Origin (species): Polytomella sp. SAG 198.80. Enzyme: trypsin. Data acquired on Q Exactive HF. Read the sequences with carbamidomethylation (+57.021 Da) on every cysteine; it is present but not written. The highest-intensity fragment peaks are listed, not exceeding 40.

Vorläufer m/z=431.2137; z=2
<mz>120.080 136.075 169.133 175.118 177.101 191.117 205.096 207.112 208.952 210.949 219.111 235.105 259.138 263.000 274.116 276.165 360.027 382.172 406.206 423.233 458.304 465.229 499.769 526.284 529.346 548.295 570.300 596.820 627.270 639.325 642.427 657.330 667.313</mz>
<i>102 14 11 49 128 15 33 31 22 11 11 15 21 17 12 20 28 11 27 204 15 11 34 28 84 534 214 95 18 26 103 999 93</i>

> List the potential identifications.
GFSFFTR, very strong, 99%

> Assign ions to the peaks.
120.08 [imm F] | 175.12 [y_1] | 177.10 [a_2] | 205.10 [b_2] | 207.11 [int(FS-CO)] | 235.11 [int(FS)] | 259.14 [y_2-NH3] | 274.12 [b_3-H2O] | 276.17 [y_2] | 382.17 [int(FSF)] | 406.21 [y_3-NH3] | 423.23 [y_3] | 570.30 [y_4] | 639.33 [y_5-H2O] | 657.33 [y_5]

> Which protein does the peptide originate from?
Kinesin motor domain-containing protein (PPAR00522_LOCUS4121, A0A7S0Y9G8, Polytomella parva), residues 46 to 52.

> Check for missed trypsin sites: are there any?
It has none.